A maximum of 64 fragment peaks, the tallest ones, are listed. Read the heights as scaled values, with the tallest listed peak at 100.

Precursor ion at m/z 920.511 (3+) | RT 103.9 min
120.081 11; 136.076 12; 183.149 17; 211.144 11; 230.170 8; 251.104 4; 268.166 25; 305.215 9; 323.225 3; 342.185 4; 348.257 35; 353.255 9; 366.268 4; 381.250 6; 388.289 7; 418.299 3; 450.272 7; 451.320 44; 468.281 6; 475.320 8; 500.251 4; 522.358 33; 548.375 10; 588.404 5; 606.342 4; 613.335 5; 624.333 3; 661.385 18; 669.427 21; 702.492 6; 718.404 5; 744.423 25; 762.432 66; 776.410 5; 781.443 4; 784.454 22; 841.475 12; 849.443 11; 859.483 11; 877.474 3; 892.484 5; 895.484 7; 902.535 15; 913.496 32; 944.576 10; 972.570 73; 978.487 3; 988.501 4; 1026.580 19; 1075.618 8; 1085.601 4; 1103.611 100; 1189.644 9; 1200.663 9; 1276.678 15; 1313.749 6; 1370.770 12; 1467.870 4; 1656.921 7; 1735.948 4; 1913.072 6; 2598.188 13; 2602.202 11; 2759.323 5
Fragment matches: 451.320: y1 +K[+304.2071], 522.358: y2 +A, 669.427: y3 +F, 784.454: y4 +D, 913.496: y5 +E, 1026.580: y6 +I, 1189.644: y7 +Y, 1276.678: y8 +S, 1656.921: y12, 475.320: b2 +[+304.2071]-GI, 661.385: b4 +GE, 762.432: b5 +T, 859.483: b6 +P, 972.570: b7 +I, 1103.611: b8 +M, 1200.663: b9 +P, 1313.749: b10 +L, 1370.770: b11 +G, 895.484: y5-H2O, 744.423: b5-H2O, 841.475: b6-H2O, 1085.601: b8-H2O, 944.576: a7, 1075.618: a8, 183.149: PI-CO internal, 211.144: PI internal, 251.104: SY internal, 268.166: PLG internal, 342.185: PIM internal, 381.250: PLGI internal, 468.281: PLGIS internal, 120.081: imm. F, 136.076: imm. Y, 305.215: tag ion
Match: [+304.2071]-GIGETPIMPLGISYIEDFAK[+304.2071] (confidence 99%)
Modifications: a TMTpro tag on the N-terminus and a TMTpro tag on K20
Monoisotopic mass: 2758.5112 Da
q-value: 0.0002

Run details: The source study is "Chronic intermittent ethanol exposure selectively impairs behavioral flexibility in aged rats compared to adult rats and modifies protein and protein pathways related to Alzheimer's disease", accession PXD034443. In terms of species, the sample is from Rattus norvegicus. Experimental condition: material: hippocampus; time: aged (70 weeks old at start); tmt mix: ethanol gavage and water gavage rats; fraction: 8. The protease used was trypsin. Analysis was carried out on Q Exactive HF.